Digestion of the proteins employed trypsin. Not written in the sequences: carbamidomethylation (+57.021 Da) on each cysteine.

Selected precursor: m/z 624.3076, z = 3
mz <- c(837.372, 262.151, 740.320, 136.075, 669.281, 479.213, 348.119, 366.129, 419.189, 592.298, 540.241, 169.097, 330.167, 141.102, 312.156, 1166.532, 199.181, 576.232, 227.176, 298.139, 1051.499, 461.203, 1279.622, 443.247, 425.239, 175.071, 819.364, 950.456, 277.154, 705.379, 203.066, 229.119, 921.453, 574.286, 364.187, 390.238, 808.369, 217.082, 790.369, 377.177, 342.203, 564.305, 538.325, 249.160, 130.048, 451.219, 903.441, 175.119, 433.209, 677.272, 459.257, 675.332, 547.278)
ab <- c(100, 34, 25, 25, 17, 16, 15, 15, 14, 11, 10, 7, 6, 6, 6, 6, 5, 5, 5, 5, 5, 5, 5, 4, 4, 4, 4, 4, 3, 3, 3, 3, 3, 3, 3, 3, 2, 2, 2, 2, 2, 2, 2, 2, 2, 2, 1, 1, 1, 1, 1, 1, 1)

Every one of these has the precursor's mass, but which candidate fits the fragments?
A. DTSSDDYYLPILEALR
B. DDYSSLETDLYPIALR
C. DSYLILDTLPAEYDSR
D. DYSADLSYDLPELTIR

C, peptide DSYLILDTLPAEYDSR.

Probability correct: 99%
Explained peaks: 175.119 = y(1), 262.151 = y(2), 377.177 = y(3), 540.241 = y(4), 669.281 = y(5), 740.320 = y(6), 837.372 = y(7), 419.189 = y(7)^2, 950.456 = y(8), 1051.499 = y(9), 1166.532 = y(10), 1279.622 = y(11), 203.066 = b(2), 366.129 = b(3), 479.213 = b(4), 592.298 = b(5), 705.379 = b(6), 921.453 = b(8), 819.364 = y(7)-18, 348.119 = b(3)-18, 461.203 = b(4)-18, 574.286 = b(5)-18, 903.441 = b(8)-18, 175.071 = a(2), 451.219 = a(4), 564.305 = a(5), 141.102 = int. PA-28, 169.097 = int. PA, 199.181 = int. LI-28, 217.082 = int. DT, 227.176 = int. LI, 229.119 = int. LD, 249.160 = int. YL-28, 277.154 = int. YL, 298.139 = int. PAE, 312.156 = int. LDT-18, 330.167 = int. LDT, 342.203 = int. ILD, 364.187 = int. SYL, 390.238 = int. YLI, 443.247 = int. ILDT, 576.232 = int. PAEYD, 136.075 = imm(Y)